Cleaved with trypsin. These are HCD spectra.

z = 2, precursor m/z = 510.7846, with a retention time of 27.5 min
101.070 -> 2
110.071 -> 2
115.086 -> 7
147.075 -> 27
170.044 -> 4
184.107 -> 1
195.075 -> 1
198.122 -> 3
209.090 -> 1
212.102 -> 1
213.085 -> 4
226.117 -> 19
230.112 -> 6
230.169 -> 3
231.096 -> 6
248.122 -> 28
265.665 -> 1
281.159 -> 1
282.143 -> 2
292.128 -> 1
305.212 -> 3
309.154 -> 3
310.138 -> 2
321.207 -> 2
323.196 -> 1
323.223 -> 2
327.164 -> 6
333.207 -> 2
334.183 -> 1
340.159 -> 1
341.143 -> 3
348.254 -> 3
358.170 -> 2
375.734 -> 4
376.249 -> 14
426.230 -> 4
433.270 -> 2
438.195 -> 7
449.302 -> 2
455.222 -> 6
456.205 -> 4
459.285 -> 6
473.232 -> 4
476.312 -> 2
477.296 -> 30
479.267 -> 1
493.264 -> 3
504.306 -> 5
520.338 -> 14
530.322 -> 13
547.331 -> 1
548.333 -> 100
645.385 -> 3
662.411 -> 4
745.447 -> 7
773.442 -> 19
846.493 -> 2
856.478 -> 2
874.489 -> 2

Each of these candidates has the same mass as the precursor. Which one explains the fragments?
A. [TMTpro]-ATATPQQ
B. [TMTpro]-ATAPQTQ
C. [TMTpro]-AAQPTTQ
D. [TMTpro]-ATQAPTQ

The peptide is [TMTpro]-ATAPQTQ (B). Matches (b and y ions) = 6 for A, 9 for B, 5 for C and 6 for D.

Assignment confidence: 0.99
Matched peaks: 101.07 is Q immonium | 147.08 is y1 | 198.12 is int(PQ-CO) | 226.12 is int(PQ) | 230.11 is y2-H2O | 231.10 is y2-NH3 | 248.12 is y2 | 305.21 is whole tag | 309.15 is int(PQT-H2O) | 327.16 is int(PQT) | 348.25 is a1 | 358.17 is y3-H2O | 376.25 is b1 | 449.30 is a2 | 455.22 is y4-H2O | 456.21 is y4-NH3 | 459.29 is b2-H2O | 473.23 is y4 | 477.30 is b2 | 520.34 is a3 | 530.32 is b3-H2O | 548.33 is b3 | 645.39 is b4 | 745.45 is a5 | 773.44 is b5 | 846.49 is a6 | 856.48 is b6-H2O | 874.49 is b6